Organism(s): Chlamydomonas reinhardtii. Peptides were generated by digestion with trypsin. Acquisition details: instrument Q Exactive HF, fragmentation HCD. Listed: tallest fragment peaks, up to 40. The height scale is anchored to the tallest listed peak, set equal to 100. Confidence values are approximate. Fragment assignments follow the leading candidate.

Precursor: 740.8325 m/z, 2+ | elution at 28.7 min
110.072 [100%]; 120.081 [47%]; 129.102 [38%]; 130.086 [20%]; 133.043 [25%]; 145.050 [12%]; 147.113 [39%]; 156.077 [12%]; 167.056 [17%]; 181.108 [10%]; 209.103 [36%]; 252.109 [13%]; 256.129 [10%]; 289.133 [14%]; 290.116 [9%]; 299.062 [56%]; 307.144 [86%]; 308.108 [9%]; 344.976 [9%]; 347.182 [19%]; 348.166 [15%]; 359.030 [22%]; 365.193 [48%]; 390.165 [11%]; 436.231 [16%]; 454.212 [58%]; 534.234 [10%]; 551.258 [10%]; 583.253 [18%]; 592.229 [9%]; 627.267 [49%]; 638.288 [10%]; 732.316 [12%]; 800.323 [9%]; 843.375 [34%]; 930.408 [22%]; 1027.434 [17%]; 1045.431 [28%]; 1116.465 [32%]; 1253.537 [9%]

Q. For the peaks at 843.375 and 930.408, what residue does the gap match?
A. The gap equals 87.033 and corresponds to serine (S), which has a residue mass of 87.032.

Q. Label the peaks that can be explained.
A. 147.113 is y1 +K, 307.144 is y2 +C[Carbamidomethyl], 454.212 is y3 +F, 583.253 is y4 +E, 843.375 is y6 +PY, 930.408 is y7 +S, 1045.431 is y8 +D, 1116.465 is y9 +A, 1253.537 is y10 +H, 627.267 is y10(2+), 365.193 is b3 +LNH, 436.231 is b4 +A, 551.258 is b5 +D, 638.288 is b6 +S, 129.102 is y1-18, 130.086 is y1-17, 289.133 is y2-18, 290.116 is y2-17, 347.182 is b3-18, 348.166 is b3-17, 534.234 is b5-17, 732.316 is precursor-17(2+), 181.108 is int. HA-28, 209.103 is int. HA, 252.109 is int. NH, 308.108 is int. FC[Carbamidomethyl], 390.165 is int. PYE, 110.072 is imm(H), 120.081 is imm(F), 133.043 is imm(C(cam))

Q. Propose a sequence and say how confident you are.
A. LNHADSPYEFC[Carbamidomethyl]K (high, 99%)

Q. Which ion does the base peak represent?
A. Assignment for m/z 110.072: imm(H), i.e. the immonium ion of histidine.